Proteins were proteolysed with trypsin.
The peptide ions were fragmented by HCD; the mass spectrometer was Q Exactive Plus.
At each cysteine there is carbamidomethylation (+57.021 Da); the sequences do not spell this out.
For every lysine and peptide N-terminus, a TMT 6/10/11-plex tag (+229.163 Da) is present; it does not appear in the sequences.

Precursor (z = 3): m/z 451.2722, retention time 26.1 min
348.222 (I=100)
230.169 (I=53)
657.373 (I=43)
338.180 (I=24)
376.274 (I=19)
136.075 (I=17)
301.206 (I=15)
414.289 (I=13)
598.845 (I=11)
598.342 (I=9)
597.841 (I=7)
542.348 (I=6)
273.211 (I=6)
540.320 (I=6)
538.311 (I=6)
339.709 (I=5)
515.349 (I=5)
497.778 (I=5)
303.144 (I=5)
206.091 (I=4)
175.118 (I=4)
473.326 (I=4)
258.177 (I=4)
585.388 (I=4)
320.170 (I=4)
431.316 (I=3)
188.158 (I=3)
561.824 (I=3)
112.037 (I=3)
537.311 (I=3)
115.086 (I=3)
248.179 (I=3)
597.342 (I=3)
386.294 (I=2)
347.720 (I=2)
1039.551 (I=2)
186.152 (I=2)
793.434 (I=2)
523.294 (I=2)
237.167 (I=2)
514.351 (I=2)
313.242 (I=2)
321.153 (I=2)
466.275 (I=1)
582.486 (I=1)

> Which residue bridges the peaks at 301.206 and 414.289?
The two peaks differ by 113.083; this matches leucine or isoleucine (L/I), residue mass 113.084.

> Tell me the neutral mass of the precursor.
1350.795 Da; that is (m/z − 1.00728) times 3.

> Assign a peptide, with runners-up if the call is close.
ALQDYRK (prob. 0.95)

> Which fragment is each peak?
136.075 Y immonium, 230.169 cleaved tag, 258.177 y2-NH3++, 273.211 a1, 301.206 b1, 320.170 internal-YR, 339.709 y3-NH3++, 348.222 y3++, 376.274 y1, 386.294 a2, 414.289 b2, 514.351 a3, 515.349 y2-NH3, 542.348 b3, 657.373 b4, 793.434 y4-NH3

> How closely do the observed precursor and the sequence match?
Compared with the calculated m/z (451.2748), the error amounts to -5.7 ppm.

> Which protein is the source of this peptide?
26S proteasome regulatory subunit 10B (Psmc6, P62334), residues 8 to 14.